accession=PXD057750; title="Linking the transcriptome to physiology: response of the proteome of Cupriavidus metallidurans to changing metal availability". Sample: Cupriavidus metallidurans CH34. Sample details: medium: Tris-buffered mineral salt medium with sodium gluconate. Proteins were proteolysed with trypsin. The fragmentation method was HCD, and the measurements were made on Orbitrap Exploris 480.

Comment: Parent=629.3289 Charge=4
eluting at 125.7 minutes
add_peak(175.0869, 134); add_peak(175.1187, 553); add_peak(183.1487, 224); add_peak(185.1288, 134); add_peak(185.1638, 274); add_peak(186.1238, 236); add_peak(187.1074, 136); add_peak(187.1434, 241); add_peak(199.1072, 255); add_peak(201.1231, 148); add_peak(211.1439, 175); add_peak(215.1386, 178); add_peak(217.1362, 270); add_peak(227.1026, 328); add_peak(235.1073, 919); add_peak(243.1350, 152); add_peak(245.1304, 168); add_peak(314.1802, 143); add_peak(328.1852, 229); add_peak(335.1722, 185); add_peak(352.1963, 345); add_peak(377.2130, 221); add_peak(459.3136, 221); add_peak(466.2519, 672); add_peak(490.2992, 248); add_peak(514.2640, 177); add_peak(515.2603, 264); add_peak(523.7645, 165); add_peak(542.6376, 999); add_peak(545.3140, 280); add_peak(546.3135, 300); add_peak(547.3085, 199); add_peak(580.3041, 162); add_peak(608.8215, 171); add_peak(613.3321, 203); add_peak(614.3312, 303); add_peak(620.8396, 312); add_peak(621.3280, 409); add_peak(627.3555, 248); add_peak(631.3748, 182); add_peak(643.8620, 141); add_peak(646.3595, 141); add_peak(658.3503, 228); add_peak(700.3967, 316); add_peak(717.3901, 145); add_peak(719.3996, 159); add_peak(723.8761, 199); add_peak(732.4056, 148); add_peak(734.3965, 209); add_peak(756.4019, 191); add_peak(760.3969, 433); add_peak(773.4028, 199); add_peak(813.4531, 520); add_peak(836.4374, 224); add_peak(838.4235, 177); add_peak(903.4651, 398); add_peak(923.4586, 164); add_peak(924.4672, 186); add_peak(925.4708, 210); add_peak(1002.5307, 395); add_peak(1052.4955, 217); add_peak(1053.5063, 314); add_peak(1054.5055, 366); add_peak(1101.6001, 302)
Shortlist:
1. VVQLGDEVEVM(cam)VLDIDEDKRR (very low)
2. VVQLGDEVEVMVLD(cam)IDEDKRR (very low)
The peaks do not settle the modification site.
Ion assignments, assuming the first: 175.1187 -> y(1) +R | 459.3136 -> y(3) +KR | 352.1963 -> y(5)++ +ED | 466.2519 -> y(7)++ +ID | 523.7645 -> y(8)++ +D | 580.3041 -> y(9)++ +L | 723.8761 -> y(11)++ +M(cam)V | 773.4028 -> y(12)++ +V | 620.8396 -> y(10)-H2O++ | 621.3280 -> y(10)-NH3++ | 328.1852 -> internal VEV